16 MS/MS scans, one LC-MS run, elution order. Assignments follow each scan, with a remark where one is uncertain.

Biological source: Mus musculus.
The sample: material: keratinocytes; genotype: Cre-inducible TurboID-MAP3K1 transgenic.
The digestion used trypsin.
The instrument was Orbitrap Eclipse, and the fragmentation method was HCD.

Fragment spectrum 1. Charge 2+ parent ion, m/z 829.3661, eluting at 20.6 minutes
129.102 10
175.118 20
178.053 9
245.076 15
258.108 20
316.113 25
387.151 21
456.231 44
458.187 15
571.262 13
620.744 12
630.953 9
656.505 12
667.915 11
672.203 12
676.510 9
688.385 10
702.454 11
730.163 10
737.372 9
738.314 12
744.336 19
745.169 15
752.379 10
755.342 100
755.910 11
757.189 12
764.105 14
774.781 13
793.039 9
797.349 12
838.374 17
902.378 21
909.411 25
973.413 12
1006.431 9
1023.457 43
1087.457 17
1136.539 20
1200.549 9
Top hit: AADEALNAM(+15.99)PSN(+0.98)GSHR [0.99]
Formula: C65H104N22O27S; Explained intensity: 60%; Organism: Mus musculus
Annotated peaks:
129.102 10 ?
175.118 20 y1
178.053 9 ?
245.076 15 int. DE
258.108 20 b3
316.113 25 int. ADE
387.151 21 b4
456.231 44 y4
458.187 15 b5
571.262 13 ?
620.744 12 ?
630.953 9 ?
656.505 12 ?
667.915 11 ?
672.203 12 ?
676.510 9 ?
688.385 10 ?
702.454 11 ?
730.163 10 ?
737.372 9 ?
738.314 12 y7-NH3
744.336 19 ?
745.169 15 ?
752.379 10 ?
755.342 100 y7
755.910 11 ?
757.189 12 ?
764.105 14 ?
774.781 13 ?
793.039 9 ?
797.349 12 ?
838.374 17 y8-CH4SO
902.378 21 y8
909.411 25 y9-CH4SO
973.413 12 y9
1006.431 9 ?
1023.457 43 y10-CH4SO
1087.457 17 ?
1136.539 20 y11-CH4SO
1200.549 9 y11

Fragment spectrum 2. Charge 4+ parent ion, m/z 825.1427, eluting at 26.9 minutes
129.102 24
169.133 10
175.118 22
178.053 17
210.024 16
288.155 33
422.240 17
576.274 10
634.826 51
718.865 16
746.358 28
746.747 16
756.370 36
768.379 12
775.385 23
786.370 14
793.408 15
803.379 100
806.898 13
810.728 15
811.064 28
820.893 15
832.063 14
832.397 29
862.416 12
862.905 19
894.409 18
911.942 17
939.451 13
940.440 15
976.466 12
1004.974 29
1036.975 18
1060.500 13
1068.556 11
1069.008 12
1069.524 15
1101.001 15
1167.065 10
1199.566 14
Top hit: RPQYSNPPVQGEVM(+15.99)ENADNQGAGEQGRPVR isolated at M+1 [0.60]
Annotated peaks:
129.102 24 ?
169.133 10 ?
175.118 22 y1
178.053 17 ?
210.024 16 ?
288.155 33 ?
422.240 17 ?
576.274 10 ?
634.826 51 y12^2
718.865 16 ?
746.358 28 b6
746.747 16 ?
756.370 36 ?
768.379 12 ?
775.385 23 ?
786.370 14 y22^3
793.408 15 ?
803.379 100 ?
806.898 13 ?
810.728 15 ?
811.064 28 ?
820.893 15 ?
832.063 14 ?
832.397 29 ?
862.416 12 ?
862.905 19 ?
894.409 18 ?
911.942 17 ?
939.451 13 ?
940.440 15 ?
976.466 12 ?
1004.974 29 y19-CH4SO^2
1036.975 18 y19^2
1060.500 13 ?
1068.556 11 ?
1069.008 12 ?
1069.524 15 ?
1101.001 15 ?
1167.065 10 ?
1199.566 14 ?

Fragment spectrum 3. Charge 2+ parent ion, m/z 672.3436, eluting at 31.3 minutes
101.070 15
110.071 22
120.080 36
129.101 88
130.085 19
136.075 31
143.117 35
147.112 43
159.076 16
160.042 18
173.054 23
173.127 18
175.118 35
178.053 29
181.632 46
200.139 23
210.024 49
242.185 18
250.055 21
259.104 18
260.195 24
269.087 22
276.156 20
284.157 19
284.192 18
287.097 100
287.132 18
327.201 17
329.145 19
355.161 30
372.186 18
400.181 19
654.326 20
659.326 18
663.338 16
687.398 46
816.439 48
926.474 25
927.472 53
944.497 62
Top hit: DGNIQEGD(+57.02)VVLK [0.70]
Annotated peaks:
101.070 15 Q immonium
110.071 22 ?
120.080 36 ?
129.101 88 y1-H2O
130.085 19 y1-NH3
136.075 31 ?
143.117 35 ?
147.112 43 y1
159.076 16 ?
160.042 18 ?
173.054 23 b2
173.127 18 ?
175.118 35 ?
178.053 29 ?
181.632 46 ?
200.139 23 ?
210.024 49 ?
242.185 18 y2-H2O
250.055 21 ?
259.104 18 a3
260.195 24 y2
269.087 22 b3-H2O
276.156 20 ?
284.157 19 ?
284.192 18 ?
287.097 100 b3
287.132 18 ?
327.201 17 ?
329.145 19 int. GD(+57.02)V
355.161 30 ?
372.186 18 a4
400.181 19 b4
654.326 20 ?
659.326 18 ?
663.338 16 p-H2O^2
687.398 46 y6
816.439 48 y7
926.474 25 ?
927.472 53 y8-NH3
944.497 62 y8

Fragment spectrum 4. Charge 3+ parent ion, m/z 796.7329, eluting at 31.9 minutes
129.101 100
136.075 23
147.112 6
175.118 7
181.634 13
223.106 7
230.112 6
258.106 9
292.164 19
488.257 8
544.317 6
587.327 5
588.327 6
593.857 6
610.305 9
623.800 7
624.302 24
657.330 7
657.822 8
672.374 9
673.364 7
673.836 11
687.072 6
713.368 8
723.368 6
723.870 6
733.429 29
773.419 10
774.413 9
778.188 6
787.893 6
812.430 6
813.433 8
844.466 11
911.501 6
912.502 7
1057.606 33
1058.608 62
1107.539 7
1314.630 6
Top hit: YSPAYAHLVAPGEEGATGAGPSKR isolated at M+2 [0.90]
Formula: C105H160N30O34; Explained intensity: 15%; Organism: Mus musculus
Annotated peaks:
129.101 100 ?
136.075 23 Y immonium
147.112 6 ?
175.118 7 y1
181.634 13 ?
223.106 7 a2
230.112 6 ?
258.106 9 ?
292.164 19 ?
488.257 8 ?
544.317 6 y5
587.327 5 ?
588.327 6 ?
593.857 6 ?
610.305 9 ?
623.800 7 ?
624.302 24 ?
657.330 7 y14^2
657.822 8 ?
672.374 9 y7
673.364 7 ?
673.836 11 ?
687.072 6 ?
713.368 8 ?
723.368 6 ?
723.870 6 ?
733.429 29 ?
773.419 10 y8
774.413 9 ?
778.188 6 ?
787.893 6 ?
812.430 6 ?
813.433 8 ?
844.466 11 y9
911.501 6 ?
912.502 7 ?
1057.606 33 ?
1058.608 62 ?
1107.539 7 ?
1314.630 6 ?

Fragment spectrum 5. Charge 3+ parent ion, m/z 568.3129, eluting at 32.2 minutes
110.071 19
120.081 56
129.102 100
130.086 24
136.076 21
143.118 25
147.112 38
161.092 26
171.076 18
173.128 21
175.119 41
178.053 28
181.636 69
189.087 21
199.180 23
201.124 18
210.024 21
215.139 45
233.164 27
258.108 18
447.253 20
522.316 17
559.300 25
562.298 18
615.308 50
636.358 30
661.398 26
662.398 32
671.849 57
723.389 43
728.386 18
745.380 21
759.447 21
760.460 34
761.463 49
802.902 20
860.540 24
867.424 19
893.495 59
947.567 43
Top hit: (+57.02)-GQHDPDRPIGVLLTK [0.15]; alternatively GQH(+57.02)DPDRPIGVLLTK [0.15]
Same sequence; the site is what is uncertain.
Annotated peaks, taking the likeliest candidate:
110.071 19 H immonium
120.081 56 ?
129.102 100 y1-H2O
130.086 24 y1-NH3
136.076 21 ?
143.118 25 ?
147.112 38 y1
161.092 26 ?
171.076 18 ?
173.128 21 ?
175.119 41 ?
178.053 28 ?
181.636 69 ?
189.087 21 ?
199.180 23 ?
201.124 18 ?
210.024 21 ?
215.139 45 ?
233.164 27 ?
258.108 18 ?
447.253 20 ?
522.316 17 ?
559.300 25 ?
562.298 18 ?
615.308 50 b11^2
636.358 30 ?
661.398 26 ?
662.398 32 y12^2
671.849 57 b12^2
723.389 43 ?
728.386 18 b13^2
745.380 21 ?
759.447 21 ?
760.460 34 ?
761.463 49 ?
802.902 20 ?
860.540 24 ?
867.424 19 ?
893.495 59 ?
947.567 43 ?

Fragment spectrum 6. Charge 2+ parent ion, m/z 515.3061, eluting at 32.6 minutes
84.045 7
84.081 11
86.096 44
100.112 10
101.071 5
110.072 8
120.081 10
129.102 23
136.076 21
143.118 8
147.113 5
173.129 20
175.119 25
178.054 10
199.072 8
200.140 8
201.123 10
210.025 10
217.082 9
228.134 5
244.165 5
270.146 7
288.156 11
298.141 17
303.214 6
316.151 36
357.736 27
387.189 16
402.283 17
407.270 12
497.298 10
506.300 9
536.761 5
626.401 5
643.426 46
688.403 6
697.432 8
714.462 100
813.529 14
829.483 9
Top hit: (+27.99)-STVAQLVKR [0.85]
Formula: C44H80N14O14; Explained intensity: 74%; Organism: Mus musculus
Annotated peaks:
84.045 7 Q-NH3 immonium
84.081 11 K-NH3 immonium
86.096 44 L/I immonium
100.112 10 ?
101.071 5 Q immonium
110.072 8 ?
120.081 10 ?
129.102 23 ?
136.076 21 ?
143.118 8 ?
147.113 5 ?
173.129 20 int. TV-CO
175.119 25 y1
178.054 10 ?
199.072 8 b2-H2O
200.140 8 ?
201.123 10 int. TV
210.025 10 ?
217.082 9 b2
228.134 5 ?
244.165 5 ?
270.146 7 ?
288.156 11 a3
298.141 17 b3-H2O
303.214 6 y2
316.151 36 b3
357.736 27 y6^2
387.189 16 b4
402.283 17 y3
407.270 12 y7^2
497.298 10 ?
506.300 9 p-H2O^2
536.761 5 ?
626.401 5 y5-NH3
643.426 46 y5
688.403 6 ?
697.432 8 y6-NH3
714.462 100 y6
813.529 14 y7
829.483 9 ?

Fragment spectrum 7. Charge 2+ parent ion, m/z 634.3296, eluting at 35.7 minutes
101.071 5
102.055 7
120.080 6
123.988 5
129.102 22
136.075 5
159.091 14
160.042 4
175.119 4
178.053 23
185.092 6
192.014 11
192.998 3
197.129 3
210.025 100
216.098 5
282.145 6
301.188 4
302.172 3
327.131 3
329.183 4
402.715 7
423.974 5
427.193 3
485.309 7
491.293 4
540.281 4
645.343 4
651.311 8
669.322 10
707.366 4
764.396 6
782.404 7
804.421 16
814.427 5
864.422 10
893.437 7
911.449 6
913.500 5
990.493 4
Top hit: AEGPEVDVNLPK [0.55]
Annotated peaks:
101.071 5 ?
102.055 7 E immonium
120.080 6 ?
123.988 5 ?
129.102 22 y1-H2O
136.075 5 ?
159.091 14 ?
160.042 4 ?
175.119 4 ?
178.053 23 ?
185.092 6 ?
192.014 11 ?
192.998 3 ?
197.129 3 ?
210.025 100 ?
216.098 5 ?
282.145 6 ?
301.188 4 ?
302.172 3 ?
327.131 3 ?
329.183 4 ?
402.715 7 ?
423.974 5 ?
427.193 3 ?
485.309 7 ?
491.293 4 ?
540.281 4 ?
645.343 4 ?
651.311 8 ?
669.322 10 ?
707.366 4 ?
764.396 6 ?
782.404 7 ?
804.421 16 ?
814.427 5 ?
864.422 10 ?
893.437 7 ?
911.449 6 ?
913.500 5 y8
990.493 4 ?

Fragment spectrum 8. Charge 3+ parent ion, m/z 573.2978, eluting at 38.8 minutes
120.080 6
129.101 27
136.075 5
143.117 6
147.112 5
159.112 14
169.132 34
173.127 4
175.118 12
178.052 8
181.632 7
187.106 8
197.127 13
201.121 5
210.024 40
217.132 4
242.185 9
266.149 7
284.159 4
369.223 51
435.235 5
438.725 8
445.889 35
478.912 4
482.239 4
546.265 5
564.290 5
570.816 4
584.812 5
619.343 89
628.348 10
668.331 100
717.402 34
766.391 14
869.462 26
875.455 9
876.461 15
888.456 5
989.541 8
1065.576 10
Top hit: VSPVPFQSGRIT(+79.97)PPR [0.75]; alternatively VSPVPFQS(+79.97)GRITPPR [0.20]
Same sequence; the site is what is uncertain.
Organism: Mus musculus
Annotated peaks, taking the likeliest candidate:
120.080 6 F immonium
129.101 27 ?
136.075 5 ?
143.117 6 ?
147.112 5 ?
159.112 14 a2
169.132 34 int. PV-CO
173.127 4 ?
175.118 12 y1
178.052 8 ?
181.632 7 ?
187.106 8 b2
197.127 13 int. PV
201.121 5 ?
210.024 40 ?
217.132 4 ?
242.185 9 ?
266.149 7 b3-H2O
284.159 4 b3
369.223 51 y3
435.235 5 ?
438.725 8 y7^2
445.889 35 ?
478.912 4 y12^3
482.239 4 y8^2
546.265 5 y9^2
564.290 5 ?
570.816 4 y10-H3PO4^2
584.812 5 ?
619.343 89 y11-H3PO4^2
628.348 10 ?
668.331 100 y11^2
717.402 34 y13-H3PO4^2
766.391 14 y13^2
869.462 26 ?
875.455 9 ?
876.461 15 ?
888.456 5 ?
989.541 8 ?
1065.576 10 ?

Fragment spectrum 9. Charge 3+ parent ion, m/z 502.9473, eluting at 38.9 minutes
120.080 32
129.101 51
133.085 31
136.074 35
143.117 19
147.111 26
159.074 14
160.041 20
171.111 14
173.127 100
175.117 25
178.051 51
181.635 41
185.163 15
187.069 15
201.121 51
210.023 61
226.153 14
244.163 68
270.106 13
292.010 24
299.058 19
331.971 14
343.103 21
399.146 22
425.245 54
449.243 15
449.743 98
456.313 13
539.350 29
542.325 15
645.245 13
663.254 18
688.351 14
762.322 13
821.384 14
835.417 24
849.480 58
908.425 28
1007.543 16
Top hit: SLLGESAPALH(+57.02)LNK [0.35]
Annotated peaks:
120.080 32 ?
129.101 51 y1-H2O
133.085 31 ?
136.074 35 ?
143.117 19 ?
147.111 26 y1
159.074 14 ?
160.041 20 ?
171.111 14 ?
173.127 100 a2
175.117 25 ?
178.051 51 ?
181.635 41 ?
185.163 15 ?
187.069 15 ?
201.121 51 b2
210.023 61 ?
226.153 14 ?
244.163 68 ?
270.106 13 ?
292.010 24 ?
299.058 19 ?
331.971 14 ?
343.103 21 ?
399.146 22 ?
425.245 54 y7^2
449.243 15 ?
449.743 98 ?
456.313 13 ?
539.350 29 ?
542.325 15 ?
645.245 13 ?
663.254 18 ?
688.351 14 ?
762.322 13 ?
821.384 14 ?
835.417 24 ?
849.480 58 y7
908.425 28 ?
1007.543 16 y9

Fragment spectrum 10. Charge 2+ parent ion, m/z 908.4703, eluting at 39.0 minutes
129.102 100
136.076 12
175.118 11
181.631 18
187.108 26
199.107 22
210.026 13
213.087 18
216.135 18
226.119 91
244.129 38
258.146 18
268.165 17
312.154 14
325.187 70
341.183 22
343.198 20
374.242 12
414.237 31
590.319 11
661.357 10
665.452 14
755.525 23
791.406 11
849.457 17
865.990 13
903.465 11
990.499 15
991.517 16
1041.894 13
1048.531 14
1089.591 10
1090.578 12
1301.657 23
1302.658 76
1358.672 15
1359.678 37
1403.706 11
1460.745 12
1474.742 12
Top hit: (+57.02)-VSVATPDVSLEASEGAVK [0.70]
Annotated peaks:
129.102 100 a1
136.076 12 ?
175.118 11 ?
181.631 18 ?
187.108 26 int. SV
199.107 22 int. TP
210.026 13 ?
213.087 18 int. PD
216.135 18 a2
226.119 91 b2-H2O
244.129 38 b2
258.146 18 int. SVA
268.165 17 ?
312.154 14 int. PDV
325.187 70 b3-H2O
341.183 22 ?
343.198 20 b3
374.242 12 y4
414.237 31 b4
590.319 11 y6
661.357 10 y7
665.452 14 ?
755.525 23 ?
791.406 11 ?
849.457 17 ?
865.990 13 ?
903.465 11 y9
990.499 15 y10
991.517 16 ?
1041.894 13 ?
1048.531 14 ?
1089.591 10 y11
1090.578 12 ?
1301.657 23 y13
1302.658 76 ?
1358.672 15 ?
1359.678 37 ?
1403.706 11 ?
1460.745 12 ?
1474.742 12 ?

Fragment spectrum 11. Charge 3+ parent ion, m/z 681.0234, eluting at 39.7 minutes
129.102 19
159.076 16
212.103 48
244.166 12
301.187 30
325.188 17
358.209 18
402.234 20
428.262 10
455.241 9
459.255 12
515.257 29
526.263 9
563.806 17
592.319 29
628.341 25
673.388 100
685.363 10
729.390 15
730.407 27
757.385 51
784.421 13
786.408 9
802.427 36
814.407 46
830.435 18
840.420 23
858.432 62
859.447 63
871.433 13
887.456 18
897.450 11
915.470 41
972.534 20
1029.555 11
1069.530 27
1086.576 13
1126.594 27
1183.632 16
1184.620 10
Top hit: GSRVDIETPNLE(+57.02)GTLTGPK [0.50]
Annotated peaks:
129.102 19 y1-H2O
159.076 16 int. GT
212.103 48 int. PN
244.166 12 y2
301.187 30 y3
325.188 17 int. PNL
358.209 18 ?
402.234 20 y4
428.262 10 ?
455.241 9 ?
459.255 12 ?
515.257 29 b5
526.263 9 b10-H2O^2
563.806 17 ?
592.319 29 y11^2
628.341 25 b6
673.388 100 y7
685.363 10 ?
729.390 15 a7
730.407 27 ?
757.385 51 b7
784.421 13 ?
786.408 9 ?
802.427 36 ?
814.407 46 ?
830.435 18 a8
840.420 23 b8-H2O
858.432 62 b8
859.447 63 y8
871.433 13 ?
887.456 18 ?
897.450 11 ?
915.470 41 ?
972.534 20 y9
1029.555 11 ?
1069.530 27 b10
1086.576 13 y10
1126.594 27 ?
1183.632 16 y11
1184.620 10 ?

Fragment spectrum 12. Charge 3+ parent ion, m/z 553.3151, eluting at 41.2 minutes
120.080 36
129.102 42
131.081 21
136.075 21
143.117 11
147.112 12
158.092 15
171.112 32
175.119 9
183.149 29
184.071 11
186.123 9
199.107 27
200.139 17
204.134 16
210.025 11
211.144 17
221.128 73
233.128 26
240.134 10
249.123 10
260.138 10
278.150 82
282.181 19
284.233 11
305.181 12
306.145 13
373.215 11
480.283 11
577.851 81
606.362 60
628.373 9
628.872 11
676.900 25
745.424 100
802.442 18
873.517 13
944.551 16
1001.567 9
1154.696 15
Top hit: unknown

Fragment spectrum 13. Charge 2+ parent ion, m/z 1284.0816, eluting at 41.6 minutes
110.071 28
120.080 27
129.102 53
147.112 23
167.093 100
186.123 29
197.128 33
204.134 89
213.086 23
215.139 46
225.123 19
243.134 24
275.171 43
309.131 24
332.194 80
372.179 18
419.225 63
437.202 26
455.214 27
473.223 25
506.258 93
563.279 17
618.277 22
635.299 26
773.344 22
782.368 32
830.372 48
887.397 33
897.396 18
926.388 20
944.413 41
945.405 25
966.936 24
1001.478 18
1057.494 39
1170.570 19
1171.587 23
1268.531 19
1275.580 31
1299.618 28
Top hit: EIETYH(+57.02)NLLEGGQEDFESSGAGK [0.70]
Annotated peaks:
110.071 28 H immonium
120.080 27 F immonium
129.102 53 y1-H2O
147.112 23 y1
167.093 100 ?
186.123 29 y2-H2O
197.128 33 ?
204.134 89 y2
213.086 23 ?
215.139 46 a2
225.123 19 b2-H2O
243.134 24 b2
275.171 43 y3
309.131 24 int. H(+57.02)N
332.194 80 y4
372.179 18 b3
419.225 63 y5
437.202 26 ?
455.214 27 b4-H2O
473.223 25 b4
506.258 93 y6
563.279 17 ?
618.277 22 b5-H2O
635.299 26 y7
773.344 22 ?
782.368 32 y8
830.372 48 b6
887.397 33 ?
897.396 18 y9
926.388 20 b7-H2O
944.413 41 b7
945.405 25 ?
966.936 24 b16^2
1001.478 18 ?
1057.494 39 b8
1170.570 19 b9
1171.587 23 ?
1268.531 19 y13
1275.580 31 p-NH3^2
1299.618 28 b10

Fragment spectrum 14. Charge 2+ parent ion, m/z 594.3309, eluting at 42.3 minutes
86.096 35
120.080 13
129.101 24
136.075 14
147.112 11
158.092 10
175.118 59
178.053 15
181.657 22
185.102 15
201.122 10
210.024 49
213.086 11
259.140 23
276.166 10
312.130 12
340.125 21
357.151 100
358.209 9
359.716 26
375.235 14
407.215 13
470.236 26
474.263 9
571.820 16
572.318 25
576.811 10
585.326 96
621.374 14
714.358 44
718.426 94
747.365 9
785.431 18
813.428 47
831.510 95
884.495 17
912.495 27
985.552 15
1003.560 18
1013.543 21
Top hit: (+27.99)-RGDLPFVVTR [0.90]
Formula: C53H86N16O15; Explained intensity: 80%; Organism: Mus musculus
Annotated peaks:
86.096 35 L/I immonium
120.080 13 F immonium
129.101 24 ?
136.075 14 ?
147.112 11 ?
158.092 10 y1-NH3
175.118 59 y1
178.053 15 ?
181.657 22 ?
185.102 15 b1
201.122 10 int. VT
210.024 49 ?
213.086 11 ?
259.140 23 y2-NH3
276.166 10 y2
312.130 12 ?
340.125 21 b3-NH3
357.151 100 b3
358.209 9 y3-NH3
359.716 26 y6^2
375.235 14 y3
407.215 13 b7^2
470.236 26 b4
474.263 9 ?
571.820 16 ?
572.318 25 ?
576.811 10 ?
585.326 96 p-H2O^2
621.374 14 y5
714.358 44 b6
718.426 94 y6
747.365 9 ?
785.431 18 a7
813.428 47 b7
831.510 95 y7
884.495 17 a8
912.495 27 b8
985.552 15 y9-H2O
1003.560 18 y9
1013.543 21 b9

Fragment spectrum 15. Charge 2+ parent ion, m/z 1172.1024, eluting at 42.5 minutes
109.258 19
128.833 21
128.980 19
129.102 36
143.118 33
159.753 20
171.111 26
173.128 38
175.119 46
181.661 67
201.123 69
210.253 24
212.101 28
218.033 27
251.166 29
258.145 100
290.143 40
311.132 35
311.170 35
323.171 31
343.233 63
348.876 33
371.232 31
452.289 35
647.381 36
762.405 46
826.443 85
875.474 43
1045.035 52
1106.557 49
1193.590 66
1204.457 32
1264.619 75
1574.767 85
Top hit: TVGIVGNQPNVASGC(+71.04)LDINSSVK [0.40]
Annotated peaks:
109.258 19 ?
128.833 21 ?
128.980 19 ?
129.102 36 y1-H2O
143.118 33 int. GI-CO
159.753 20 ?
171.111 26 int. GI
173.128 38 a2
175.119 46 ?
181.661 67 ?
201.123 69 b2
210.253 24 ?
212.101 28 ?
218.033 27 ?
251.166 29 ?
258.145 100 b3
290.143 40 ?
311.132 35 ?
311.170 35 int. PNV
323.171 31 ?
343.233 63 a4
348.876 33 ?
371.232 31 b4
452.289 35 b5-H2O
647.381 36 y6
762.405 46 y7
826.443 85 ?
875.474 43 y8
1045.035 52 ?
1106.557 49 y10
1193.590 66 y11
1204.457 32 ?
1264.619 75 y12
1574.767 85 y15

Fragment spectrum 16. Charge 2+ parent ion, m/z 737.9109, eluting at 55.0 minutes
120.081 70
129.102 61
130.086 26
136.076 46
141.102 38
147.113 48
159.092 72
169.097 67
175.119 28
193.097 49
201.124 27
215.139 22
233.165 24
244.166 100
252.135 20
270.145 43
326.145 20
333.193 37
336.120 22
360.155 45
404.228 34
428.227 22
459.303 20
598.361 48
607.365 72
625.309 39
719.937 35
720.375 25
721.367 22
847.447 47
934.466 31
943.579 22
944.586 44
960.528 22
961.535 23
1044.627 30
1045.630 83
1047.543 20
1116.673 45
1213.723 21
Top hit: (+27.99)-SFPATSSVLVTLPK [0.40]
Annotated peaks:
120.081 70 F immonium
129.102 61 y1-H2O
130.086 26 y1-NH3
136.076 46 ?
141.102 38 ?
147.113 48 y1
159.092 72 ?
169.097 67 ?
175.119 28 ?
193.097 49 ?
201.124 27 ?
215.139 22 ?
233.165 24 ?
244.166 100 y2
252.135 20 int. PAT-H2O
270.145 43 int. PAT
326.145 20 ?
333.193 37 ?
336.120 22 ?
360.155 45 b3
404.228 34 ?
428.227 22 ?
459.303 20 ?
598.361 48 ?
607.365 72 ?
625.309 39 ?
719.937 35 ?
720.375 25 ?
721.367 22 ?
847.447 47 ?
934.466 31 ?
943.579 22 y9
944.586 44 ?
960.528 22 ?
961.535 23 ?
1044.627 30 y10
1045.630 83 ?
1047.543 20 ?
1116.673 45 ?
1213.723 21 ?